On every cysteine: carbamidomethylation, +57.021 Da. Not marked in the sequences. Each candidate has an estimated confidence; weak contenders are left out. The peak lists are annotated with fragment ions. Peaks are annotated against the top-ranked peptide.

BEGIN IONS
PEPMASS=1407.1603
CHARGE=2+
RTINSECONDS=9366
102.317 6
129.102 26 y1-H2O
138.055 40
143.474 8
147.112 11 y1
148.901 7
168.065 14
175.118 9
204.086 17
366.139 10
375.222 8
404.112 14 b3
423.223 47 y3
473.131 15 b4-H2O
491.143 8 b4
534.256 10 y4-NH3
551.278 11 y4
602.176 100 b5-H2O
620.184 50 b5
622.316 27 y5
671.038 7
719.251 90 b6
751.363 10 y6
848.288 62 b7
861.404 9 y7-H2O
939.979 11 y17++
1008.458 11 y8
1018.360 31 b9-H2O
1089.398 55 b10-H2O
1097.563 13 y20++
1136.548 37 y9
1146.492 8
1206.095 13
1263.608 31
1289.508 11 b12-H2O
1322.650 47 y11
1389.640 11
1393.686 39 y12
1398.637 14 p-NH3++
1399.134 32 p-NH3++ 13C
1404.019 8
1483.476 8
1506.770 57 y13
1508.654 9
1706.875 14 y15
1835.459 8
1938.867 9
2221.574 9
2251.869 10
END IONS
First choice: (ac)-MDDSEVESTASILASVKEQEAQFEK
Probability correct: 99%
Modified residues: acetylation on the N-terminus
Elemental formula: C118H189N29O48S
Calculated mass: 2812.2961 Da
Matched intensity: 77%
Bond coverage: 17 of 24
Species: Homo sapiens
Order not fixed by the main ion series: M1-D3, T9-A10, S11-I12, S15-V16, E18-Q19, F23-E24

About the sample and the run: The sample material stems from Homo sapiens. Sample conditions: method: strong cation exchange fractionation; extract: strong cation exchange peptide fraction; fraction: SCX fraction 3. Proteolytic enzyme: trypsin. Fragmentation mode: HCD.